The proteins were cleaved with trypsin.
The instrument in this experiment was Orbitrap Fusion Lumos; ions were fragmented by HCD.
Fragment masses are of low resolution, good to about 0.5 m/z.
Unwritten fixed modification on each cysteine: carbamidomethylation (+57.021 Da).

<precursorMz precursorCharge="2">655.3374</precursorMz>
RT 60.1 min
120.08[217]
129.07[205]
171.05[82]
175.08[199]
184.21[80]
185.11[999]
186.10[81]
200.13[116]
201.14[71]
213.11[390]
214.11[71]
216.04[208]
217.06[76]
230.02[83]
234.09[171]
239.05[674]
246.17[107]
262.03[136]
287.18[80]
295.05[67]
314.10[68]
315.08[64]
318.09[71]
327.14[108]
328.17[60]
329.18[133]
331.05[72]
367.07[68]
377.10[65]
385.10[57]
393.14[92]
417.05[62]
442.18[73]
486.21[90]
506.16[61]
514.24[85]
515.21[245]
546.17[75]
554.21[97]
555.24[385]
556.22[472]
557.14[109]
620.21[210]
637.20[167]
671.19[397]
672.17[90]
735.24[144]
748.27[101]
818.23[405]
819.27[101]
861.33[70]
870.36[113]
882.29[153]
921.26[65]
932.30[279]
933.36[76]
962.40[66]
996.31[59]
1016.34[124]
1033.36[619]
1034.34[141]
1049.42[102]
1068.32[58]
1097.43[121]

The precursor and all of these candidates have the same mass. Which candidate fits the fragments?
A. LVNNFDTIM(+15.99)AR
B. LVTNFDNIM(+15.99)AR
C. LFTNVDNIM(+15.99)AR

Which one? B, LVTNFDNIM(+15.99)AR.

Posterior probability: 99%
Interpreted peaks:
175.08,y(1)
246.17,y(2)
393.14,y(3)
506.16,y(4)
620.21,y(5)
735.24,y(6)
882.29,y(7)
442.18,y(7)++
996.31,y(8)
1097.43,y(9)
213.11,b(2)
314.10,b(3)
185.11,a(2)
120.08,imm(F)